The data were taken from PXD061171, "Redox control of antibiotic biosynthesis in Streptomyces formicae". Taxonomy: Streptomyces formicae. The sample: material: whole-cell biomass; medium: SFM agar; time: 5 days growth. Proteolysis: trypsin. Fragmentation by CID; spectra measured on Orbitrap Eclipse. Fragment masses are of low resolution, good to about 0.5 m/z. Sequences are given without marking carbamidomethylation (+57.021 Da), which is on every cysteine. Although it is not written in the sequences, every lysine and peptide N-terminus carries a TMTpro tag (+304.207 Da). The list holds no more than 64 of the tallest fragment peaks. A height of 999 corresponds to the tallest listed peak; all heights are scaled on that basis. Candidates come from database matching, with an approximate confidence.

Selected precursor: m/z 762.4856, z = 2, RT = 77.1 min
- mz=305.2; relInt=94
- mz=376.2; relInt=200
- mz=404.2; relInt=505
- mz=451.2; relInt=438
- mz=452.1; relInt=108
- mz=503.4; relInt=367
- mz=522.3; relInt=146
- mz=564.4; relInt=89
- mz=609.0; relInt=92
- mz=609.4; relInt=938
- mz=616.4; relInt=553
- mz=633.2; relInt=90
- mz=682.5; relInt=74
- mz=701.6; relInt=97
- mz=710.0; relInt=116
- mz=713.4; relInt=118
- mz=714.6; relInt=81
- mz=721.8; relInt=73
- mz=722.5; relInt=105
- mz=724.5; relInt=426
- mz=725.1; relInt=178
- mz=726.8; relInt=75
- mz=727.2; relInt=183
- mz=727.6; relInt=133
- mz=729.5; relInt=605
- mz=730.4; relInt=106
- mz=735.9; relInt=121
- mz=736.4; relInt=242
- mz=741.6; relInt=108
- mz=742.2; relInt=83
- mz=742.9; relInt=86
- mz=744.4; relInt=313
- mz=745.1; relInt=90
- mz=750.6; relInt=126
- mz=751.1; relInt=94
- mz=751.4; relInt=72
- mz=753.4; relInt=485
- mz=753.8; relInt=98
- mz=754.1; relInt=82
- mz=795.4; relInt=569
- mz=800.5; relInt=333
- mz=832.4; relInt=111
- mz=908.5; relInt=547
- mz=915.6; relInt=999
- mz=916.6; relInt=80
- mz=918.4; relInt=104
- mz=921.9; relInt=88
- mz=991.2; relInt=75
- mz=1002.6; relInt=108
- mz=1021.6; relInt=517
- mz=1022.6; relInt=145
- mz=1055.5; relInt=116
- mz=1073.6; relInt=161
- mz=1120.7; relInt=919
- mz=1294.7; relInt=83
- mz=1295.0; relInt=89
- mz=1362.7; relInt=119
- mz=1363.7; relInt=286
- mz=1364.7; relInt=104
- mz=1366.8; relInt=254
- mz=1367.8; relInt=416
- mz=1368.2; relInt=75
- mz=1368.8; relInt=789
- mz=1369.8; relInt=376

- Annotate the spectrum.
  376.2 -> a1; 404.2 -> b1; 451.2 -> y1; 452.1 -> y1 13C; 503.4 -> b2; 522.3 -> y2; 609.4 -> y3; 616.4 -> b3; 724.5 -> y4; 729.5 -> b4; 730.4 -> b4 13C; 753.4 -> prec-H2O²⁺; 795.4 -> y5; 800.5 -> b5; 908.5 -> y6; 915.6 -> b6; 916.6 -> b6 13C; 1002.6 -> b7; 1021.6 -> y7; 1022.6 -> y7 13C; 1055.5 -> b8-H2O; 1073.6 -> b8; 1120.7 -> y8

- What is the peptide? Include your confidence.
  {"VVLLADSAK": "very strong"}